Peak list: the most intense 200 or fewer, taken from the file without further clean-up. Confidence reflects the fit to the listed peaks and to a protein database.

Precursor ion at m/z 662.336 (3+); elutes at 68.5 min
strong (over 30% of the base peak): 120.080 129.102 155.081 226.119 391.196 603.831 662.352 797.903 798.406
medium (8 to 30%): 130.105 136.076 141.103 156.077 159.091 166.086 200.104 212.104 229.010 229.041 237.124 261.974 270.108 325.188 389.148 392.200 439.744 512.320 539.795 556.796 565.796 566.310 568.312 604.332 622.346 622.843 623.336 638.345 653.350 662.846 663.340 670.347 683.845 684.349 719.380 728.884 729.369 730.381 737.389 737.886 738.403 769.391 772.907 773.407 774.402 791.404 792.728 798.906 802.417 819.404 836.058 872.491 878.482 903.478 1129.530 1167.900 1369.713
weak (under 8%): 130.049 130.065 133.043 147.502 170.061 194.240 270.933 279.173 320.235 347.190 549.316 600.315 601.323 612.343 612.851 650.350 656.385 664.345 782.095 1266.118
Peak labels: {"166.086": "y1", "237.124": "y2", "391.196": "y4", "512.320": "b5", "878.482": "b9", "439.744": "b9++", "568.312": "b12++", "603.831": "b13++", "683.845": "b14++", "797.903": "b16++", "226.119": "internal PGA", "270.108": "internal DPG", "389.148": "internal C[+57.0215]LD", "120.080": "immonium F", "133.043": "immonium C(cam)", "392.200": "y4 M+1", "604.332": "b13++ M+1", "684.349": "b14++ M+1", "798.406": "b16++ M+1", "798.906": "b16++ M+2"}
Best match: KAAQIGAHTLSGAC[+57.0215]LDPGAF
Probability correct: 0.90
Also possible: n/a
Modified residues: carbamidomethylation on C14
Molecular formula: C86H137N25O27S
Calculated mass: 1983.9836 Da
Share of listed intensity explained: 32%
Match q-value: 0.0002
Protein match: Electron transfer flavoprotein-ubiquinone oxidoreductase, mitochondrial (ETFDH, Q16134)
Protein positions: 105-124
Order taken from the database: K1-I5, G6-T9, L10-G12, L15-D16, P17-G18

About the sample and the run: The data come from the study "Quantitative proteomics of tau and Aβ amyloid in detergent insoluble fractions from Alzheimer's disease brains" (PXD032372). The sample under study is from Homo sapiens. The sample: material: frontal cortex; clinical group: Alzheimer's disease. Peptides were produced with Lys-N as the protease. Peptides were fragmented with HCD and the spectra were recorded on Orbitrap Eclipse.